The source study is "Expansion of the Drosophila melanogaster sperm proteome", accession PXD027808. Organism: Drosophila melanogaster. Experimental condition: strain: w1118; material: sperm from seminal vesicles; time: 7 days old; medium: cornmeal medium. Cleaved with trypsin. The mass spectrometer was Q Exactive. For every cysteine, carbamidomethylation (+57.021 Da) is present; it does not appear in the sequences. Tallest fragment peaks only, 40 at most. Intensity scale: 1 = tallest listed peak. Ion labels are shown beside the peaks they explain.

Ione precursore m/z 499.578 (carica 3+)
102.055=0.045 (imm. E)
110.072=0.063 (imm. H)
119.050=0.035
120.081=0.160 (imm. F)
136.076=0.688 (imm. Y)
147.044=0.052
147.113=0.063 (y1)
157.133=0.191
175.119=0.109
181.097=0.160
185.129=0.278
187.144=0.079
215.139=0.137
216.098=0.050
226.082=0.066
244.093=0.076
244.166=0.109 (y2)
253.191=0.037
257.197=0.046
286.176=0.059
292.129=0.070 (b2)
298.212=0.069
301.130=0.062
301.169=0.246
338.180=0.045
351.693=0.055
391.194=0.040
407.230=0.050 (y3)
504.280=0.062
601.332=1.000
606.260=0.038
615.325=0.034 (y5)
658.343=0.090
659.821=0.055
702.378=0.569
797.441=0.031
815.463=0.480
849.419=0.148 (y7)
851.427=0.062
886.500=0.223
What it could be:
- YQNELSFAHYPK	almost certain
Chemical formula: C70H97N17O20; Matched intensity: 24%; Cleavages seen: 6 of 11; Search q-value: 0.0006; From protein: Dynein heavy chain at 62B (Dhc62B, Q7KVA7); Residues: 1101-1112; Taxon: Drosophila melanogaster
Looks chimeric with: LAITPLTDR, 2+, precursor 500.30. Ions: y1 175.119, b2 185.129, b3 298.212, y3 391.194, y4 504.280, y5 601.332, y6 702.378, y7 815.463, y8 886.500